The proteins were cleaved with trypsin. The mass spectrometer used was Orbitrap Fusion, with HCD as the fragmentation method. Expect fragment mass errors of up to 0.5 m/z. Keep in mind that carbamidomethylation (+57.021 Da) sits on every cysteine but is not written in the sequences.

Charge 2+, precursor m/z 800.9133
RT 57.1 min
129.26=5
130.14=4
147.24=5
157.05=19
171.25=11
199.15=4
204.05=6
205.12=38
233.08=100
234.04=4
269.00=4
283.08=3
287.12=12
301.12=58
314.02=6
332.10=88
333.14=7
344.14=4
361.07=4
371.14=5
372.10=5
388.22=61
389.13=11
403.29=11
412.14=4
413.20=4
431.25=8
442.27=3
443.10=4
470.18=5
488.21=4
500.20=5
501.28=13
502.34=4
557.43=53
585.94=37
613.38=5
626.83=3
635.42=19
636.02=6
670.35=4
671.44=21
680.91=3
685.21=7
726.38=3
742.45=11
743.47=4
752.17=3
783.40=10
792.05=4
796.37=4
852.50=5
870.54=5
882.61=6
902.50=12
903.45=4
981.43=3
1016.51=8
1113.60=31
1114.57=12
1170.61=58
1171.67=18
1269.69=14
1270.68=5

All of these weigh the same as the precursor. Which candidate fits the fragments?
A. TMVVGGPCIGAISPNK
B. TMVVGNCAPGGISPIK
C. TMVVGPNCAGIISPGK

C

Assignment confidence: almost certain, 99%
Peak assignments: 147.24 (y1); 204.05 (y2); 205.12 (a2); 233.08 (b2); 301.12 (y3); 332.10 (b3); 371.14 (y4-NH3); 388.22 (y4); 389.13 (y4 13C); 403.29 (a4); 413.20 (b4-H2O); 431.25 (b4); 470.18 (b5-H2O); 488.21 (b5); 501.28 (y5); 502.34 (y5 13C); 557.43 (y11^2); 585.94 (y12^2); 635.42 (y13^2); 671.44 (y7); 742.45 (y8); 743.47 (y8 13C); 792.05 (prec-H2O^2); 902.50 (y9); 903.45 (y9 13C); 1016.51 (y10); 1113.60 (y11); 1114.57 (y11 13C); 1170.61 (y12); 1171.67 (y12 13C); 1269.69 (y13); 1270.68 (y13 13C)